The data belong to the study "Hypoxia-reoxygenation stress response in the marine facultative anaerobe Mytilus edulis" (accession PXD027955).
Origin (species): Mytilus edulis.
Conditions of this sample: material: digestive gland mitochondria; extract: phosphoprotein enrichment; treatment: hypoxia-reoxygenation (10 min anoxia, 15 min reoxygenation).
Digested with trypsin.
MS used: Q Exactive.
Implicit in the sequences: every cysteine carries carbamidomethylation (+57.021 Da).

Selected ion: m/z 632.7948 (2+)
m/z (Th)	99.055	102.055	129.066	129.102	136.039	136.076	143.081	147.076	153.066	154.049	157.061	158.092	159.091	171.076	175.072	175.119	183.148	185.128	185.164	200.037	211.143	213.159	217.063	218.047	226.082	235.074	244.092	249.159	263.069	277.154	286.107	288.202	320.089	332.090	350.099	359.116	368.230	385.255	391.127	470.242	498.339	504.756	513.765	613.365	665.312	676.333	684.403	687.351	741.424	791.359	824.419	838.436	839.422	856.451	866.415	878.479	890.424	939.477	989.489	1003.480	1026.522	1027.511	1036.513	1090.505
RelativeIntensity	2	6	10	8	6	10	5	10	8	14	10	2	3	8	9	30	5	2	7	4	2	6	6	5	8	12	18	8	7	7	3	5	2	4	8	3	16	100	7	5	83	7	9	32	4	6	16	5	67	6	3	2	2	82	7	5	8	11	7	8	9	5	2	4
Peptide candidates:
#1 SSSM[Oxidation]DGADIPLR	0.99
Modifications: oxidation on M4
Elemental formula: C50H85N15O21S
Mass error: -1.2 ppm
Matched intensity: 73%
Bonds covered: 10 of 11
Source protein: NDRG1 (MEDL_17547, A0A8S3R4N5)
Residues: 310-321
Observed mass: 1263.575 Da
Residues the ladder does not order: none
Peak labels:
129.066: int(GA)
147.076: a2
157.061: b2-H2O
158.092: y1-NH3
175.072: b2
175.119: y1
183.148: int(IP-CO)
211.143: int(IP)
217.063: int(SM[Oxidation]-H2O)
235.074: int(SM[Oxidation])
244.092: b3-H2O
263.069: int(M[Oxidation]D)
288.202: y2
320.089: int(M[Oxidation]DG)
332.090: int(SM[Oxidation]D-H2O)
350.099: int(SM[Oxidation]D)
359.116: int(DGAD)
368.230: y3-NH3
385.255: y3
391.127: b4-H2O
498.339: y4
613.365: y5
684.403: y6
741.424: y7
838.436: y8-H2O
839.422: y8-NH3
856.451: y8
1003.480: y9
1026.522: y10-CH4SO